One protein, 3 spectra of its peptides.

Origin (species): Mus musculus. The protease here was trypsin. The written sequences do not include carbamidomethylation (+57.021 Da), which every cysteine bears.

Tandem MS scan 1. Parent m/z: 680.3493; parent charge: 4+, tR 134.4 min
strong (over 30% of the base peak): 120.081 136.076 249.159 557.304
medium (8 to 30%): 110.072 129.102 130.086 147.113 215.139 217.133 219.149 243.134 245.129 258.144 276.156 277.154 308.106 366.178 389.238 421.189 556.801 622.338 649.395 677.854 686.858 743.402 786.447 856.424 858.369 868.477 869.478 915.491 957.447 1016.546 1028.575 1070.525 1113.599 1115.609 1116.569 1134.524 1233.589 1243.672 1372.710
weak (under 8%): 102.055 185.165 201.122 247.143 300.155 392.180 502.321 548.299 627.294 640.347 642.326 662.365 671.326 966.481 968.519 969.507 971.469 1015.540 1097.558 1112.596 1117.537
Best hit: YIDIHFNSSGVIEGASIEHFLLEK
Confidence: 0.99
Other possibilities: none
Peak identities: 147.113 (y1), 276.156 (y2), 389.238 (y3), 502.321 (y4), 649.395 (y5), 786.447 (y6), 915.491 (y7), 1028.575 (y8), 1115.609 (y9), 1243.672 (y11), 622.338 (y11++), 1372.710 (y12), 686.858 (y12++), 743.402 (y13++), 277.154 (b2), 392.180 (b3), 642.326 (b5), 1134.524 (b10), 1233.589 (b11), 129.102 (y1-H2O), 130.086 (y1-NH3), 258.144 (y2-H2O), 677.854 (y12-H2O++), 249.159 (a2), 201.122 (int(SI)), 215.139 (int(IE-CO)), 243.134 (int(IE)), 300.155 (int(IEG)), 366.178 (int(DIH)), 102.055 (imm(E)), 110.072 (imm(H)), 120.081 (imm(F)), 136.076 (imm(Y))

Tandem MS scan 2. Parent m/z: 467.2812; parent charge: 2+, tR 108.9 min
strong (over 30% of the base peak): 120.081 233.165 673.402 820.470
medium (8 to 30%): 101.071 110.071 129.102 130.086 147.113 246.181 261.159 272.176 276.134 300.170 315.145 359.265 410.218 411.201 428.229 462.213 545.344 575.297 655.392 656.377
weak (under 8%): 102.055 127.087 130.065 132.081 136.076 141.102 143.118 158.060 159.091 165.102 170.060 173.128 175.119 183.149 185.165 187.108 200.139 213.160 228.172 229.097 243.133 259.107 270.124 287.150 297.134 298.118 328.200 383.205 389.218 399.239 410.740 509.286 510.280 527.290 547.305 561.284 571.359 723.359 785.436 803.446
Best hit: LFQWIVK
Confidence: 0.99
Other possibilities: none
Peak identities: 147.113 (y1), 246.181 (y2), 359.265 (y3), 545.344 (y4), 673.402 (y5), 820.470 (y6), 410.740 (y6++), 261.159 (b2), 389.218 (b3), 575.297 (b4), 129.102 (y1-H2O), 130.086 (y1-NH3), 228.172 (y2-H2O), 656.377 (y5-NH3), 803.446 (y6-NH3), 233.165 (a2), 547.305 (a4), 185.165 (int(IV-CO)), 213.160 (int(IV)), 272.176 (int(WI-CO)), 276.134 (int(FQ)), 287.150 (int(QW-CO)), 300.170 (int(WI)), 315.145 (int(QW)), 399.239 (int(WIV)), 428.229 (int(QWI)), 462.213 (int(FQW)), 101.071 (imm(Q)), 120.081 (imm(F)), 159.091 (imm(W))

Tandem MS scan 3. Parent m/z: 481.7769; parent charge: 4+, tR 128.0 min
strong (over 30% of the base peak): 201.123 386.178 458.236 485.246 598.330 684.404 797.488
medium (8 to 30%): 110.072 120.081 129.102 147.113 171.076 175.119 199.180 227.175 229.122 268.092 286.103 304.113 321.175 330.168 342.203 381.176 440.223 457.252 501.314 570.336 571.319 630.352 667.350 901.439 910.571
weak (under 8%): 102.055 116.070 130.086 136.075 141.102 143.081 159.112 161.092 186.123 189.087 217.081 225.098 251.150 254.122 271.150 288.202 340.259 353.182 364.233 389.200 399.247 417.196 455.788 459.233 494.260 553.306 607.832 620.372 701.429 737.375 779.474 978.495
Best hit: NRDVLSTDILILIHSSK
Confidence: 0.99
Other possibilities: none
Peak identities: 147.113 (y1), 321.175 (y3), 161.092 (y3++), 458.236 (y4), 571.319 (y5), 684.404 (y6), 797.488 (y7), 399.247 (y7++), 910.571 (y8), 455.788 (y8++), 620.372 (y11++), 271.150 (b2), 386.178 (b3), 485.246 (b4), 598.330 (b5), 901.439 (b8), 129.102 (y1-H2O), 130.086 (y1-NH3), 440.223 (y4-H2O), 553.306 (y5-H2O), 779.474 (y7-H2O), 254.122 (b2-NH3), 667.350 (b6-H2O), 457.252 (a4), 570.336 (a5), 171.076 (int(ST-H2O)), 189.087 (int(ST)), 199.180 (int(IL-CO)), 201.123 (int(LS)), 217.081 (int(TD)), 225.098 (int(HS)), 227.175 (int(IL)), 251.150 (int(IH)), 286.103 (int(STD-H2O)), 304.113 (int(STD)), 330.168 (int(TDI)), 340.259 (int(ILI)), 342.203 (int(DIL)), 364.233 (int(LIH)), 417.196 (int(LSTD)), 110.072 (imm(H))

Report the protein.
Unconventional myosin-VIIb (Myo7b, Q99MZ6).